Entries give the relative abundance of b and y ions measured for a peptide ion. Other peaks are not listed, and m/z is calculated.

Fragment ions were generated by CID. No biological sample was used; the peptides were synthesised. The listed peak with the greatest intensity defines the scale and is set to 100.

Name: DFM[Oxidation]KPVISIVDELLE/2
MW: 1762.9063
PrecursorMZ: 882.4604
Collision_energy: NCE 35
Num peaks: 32
261.145 3 y2+
263.103 1 b2+
374.229 5 y3+
410.138 4 b3+
424.223 3 b7++
503.271 3 y4+
524.281 4 b9++
538.233 4 b4+
618.298 22 y5+
631.328 7 b11++
635.286 7 b5+
695.850 7 b12++
717.367 42 y6+
734.354 24 b6+
751.413 26 y13++
752.392 37 b13++
808.934 100 b14++
830.451 29 y7+
847.438 70 b7+
917.483 32 y8+
934.470 11 b8+
1030.567 19 y9+
1047.554 23 b9+
1129.635 5 y10+
1146.623 48 b10+
1226.688 16 y11+
1261.650 5 b11+
1354.783 8 y12+
1390.692 16 b12+
1501.818 1 y13+
1503.776 11 b13+
1616.860 1 b14+

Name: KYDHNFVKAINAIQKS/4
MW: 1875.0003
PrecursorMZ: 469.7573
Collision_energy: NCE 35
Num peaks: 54
181.605 1 y3++
182.089 1 b4+++
204.100 1 b3++
220.103 1 b5+++
234.145 12 y2+
238.147 5 y4++
269.126 1 b6+++
272.629 8 b4++
273.666 5 y5++
292.166 1 b2+
302.149 1 b7+++
324.866 1 y9+++
329.651 17 b5++
330.687 4 y6++
344.847 21 b8+++
357.889 1 y10+++
362.203 26 y3+
368.526 1 b9+++
387.229 1 y7++
403.185 17 b6++
406.221 6 b10+++
407.193 6 b3+
444.235 35 b11+++
444.926 13 y12+++
475.287 11 y4+
486.795 9 y9++
490.612 30 y13+++
505.609 9 b13+++
528.955 10 y14+++
536.330 31 y10++
544.251 19 b4+
546.325 22 y5+
548.295 12 b14+++
552.285 4 b9++
583.309 100 y15+++
608.827 14 b10++
609.864 36 y11++
658.294 6 b5+
660.367 11 y6+
665.849 2 b11++
666.885 19 y12++
701.367 59 b12++
735.415 2 y13++
757.909 12 b13++
773.452 1 y7+
792.928 1 y14++
805.363 3 b6+
821.939 13 b14++
844.489 4 y8+
904.431 3 b7+
972.584 1 y9+
1032.526 1 b8+
1071.652 1 y10+
1216.647 1 b10+

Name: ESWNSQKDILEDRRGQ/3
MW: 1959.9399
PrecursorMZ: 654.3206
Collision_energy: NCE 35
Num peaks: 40
204.098 1 y2+
217.082 1 b2+
258.654 32 y4++
316.167 13 y5++
360.199 1 y3+
380.688 2 y6++
403.161 1 b3+
430.698 1 b7++
437.230 4 y7++
488.212 1 b8++
493.773 100 y8++
516.300 7 y4+
517.204 2 b4+
544.754 1 b9++
551.286 15 y9++
604.236 1 b5+
615.333 14 y10++
631.327 6 y5+
679.363 9 y11++
722.879 54 y12++
723.331 54 b12++
732.295 1 b6+
760.370 1 y6+
779.900 50 y13++
801.381 1 b13++
860.390 1 b7+
872.940 23 y14++
873.454 23 y7+
879.432 1 b14++
907.943 5 b15++
916.456 3 y15++
975.417 11 b8+
986.538 1 y8+
1088.501 1 b9+
1101.565 1 y9+
1201.585 1 b10+
1229.660 1 y10+
1330.627 1 b11+
1357.718 1 y11+
1445.654 4 b12+

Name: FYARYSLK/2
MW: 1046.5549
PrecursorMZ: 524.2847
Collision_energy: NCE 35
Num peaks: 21
147.113 1 y1+
255.650 1 y4++
260.197 5 y2+
269.642 1 b4++
311.139 9 b2+
333.700 1 y5++
347.229 3 y3+
351.174 1 b5++
369.219 4 y6++
382.176 1 b3+
394.690 1 b6++
450.751 15 y7++
451.232 8 b7++
510.292 8 y4+
538.277 7 b4+
666.393 6 y5+
701.341 5 b5+
737.430 59 y6+
788.373 23 b6+
900.494 10 y7+
901.457 100 b7+

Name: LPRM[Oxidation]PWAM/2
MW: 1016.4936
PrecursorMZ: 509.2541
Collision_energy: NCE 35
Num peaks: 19
150.058 5 y1+
211.144 1 b2+
221.095 16 y2+
257.644 1 b4++
306.170 1 b5++
367.245 4 b3+
399.210 27 b6++
404.186 1 y6++
407.175 3 y3+
434.729 100 b7++
452.712 35 y7++
504.228 1 y4+
514.281 2 b4+
611.333 3 b5+
651.263 2 y5+
797.413 31 b6+
807.364 7 y6+
868.450 23 b7+
904.417 5 y7+

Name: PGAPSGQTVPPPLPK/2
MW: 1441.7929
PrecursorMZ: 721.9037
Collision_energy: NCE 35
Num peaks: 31
226.119 5 b3+
244.166 9 y2+
323.171 1 b4+
357.250 1 y3+
374.242 1 y7++
410.203 2 b5+
454.302 4 y4+
467.225 2 b6+
517.306 2 y10++
551.355 10 y5+
560.822 1 y11++
595.283 9 b7+
609.348 38 y12++
644.867 12 y13++
648.408 100 y6+
673.377 3 y14++
696.331 3 b8+
747.476 8 y7+
795.400 38 b9+
848.524 10 y8+
892.452 4 b10+
976.583 3 y9+
989.505 2 b11+
1033.604 5 y10+
1086.558 1 b12+
1120.636 3 y11+
1199.642 21 b13+
1217.689 15 y12+
1288.726 1 y13+
1296.695 1 b14+
1345.747 1 y14+

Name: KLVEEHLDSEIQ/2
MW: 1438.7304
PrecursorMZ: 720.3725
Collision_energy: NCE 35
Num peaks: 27
242.186 3 b2+
260.160 14 y2+
341.255 3 b3+
389.203 5 y3+
421.206 4 y7++
425.245 4 b7++
470.297 8 b4+
476.235 7 y4+
526.275 7 b9++
550.249 8 y9++
590.796 36 b10++
591.262 36 y5+
599.340 9 b5+
647.338 100 b11++
656.325 31 y11++
704.346 13 y6+
736.399 4 b6+
841.405 10 y7+
849.483 8 b7+
964.510 4 b8+
970.448 11 y8+
1051.542 4 b9+
1099.490 2 y9+
1180.584 31 b10+
1198.559 13 y10+
1293.668 77 b11+
1311.643 3 y11+

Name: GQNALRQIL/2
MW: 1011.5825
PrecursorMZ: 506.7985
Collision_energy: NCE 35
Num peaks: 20
186.087 4 b2+
245.186 4 y2+
265.176 1 y4++
300.130 1 b3+
320.680 1 b6++
357.237 1 y6++
371.167 5 b4+
373.245 2 y3+
384.709 7 b7++
414.259 1 y7++
441.251 100 b8++
478.288 1 y8++
484.251 11 b5+
529.346 7 y4+
640.353 4 b6+
642.430 8 y5+
713.467 3 y6+
768.411 9 b7+
827.510 7 y7+
881.495 4 b8+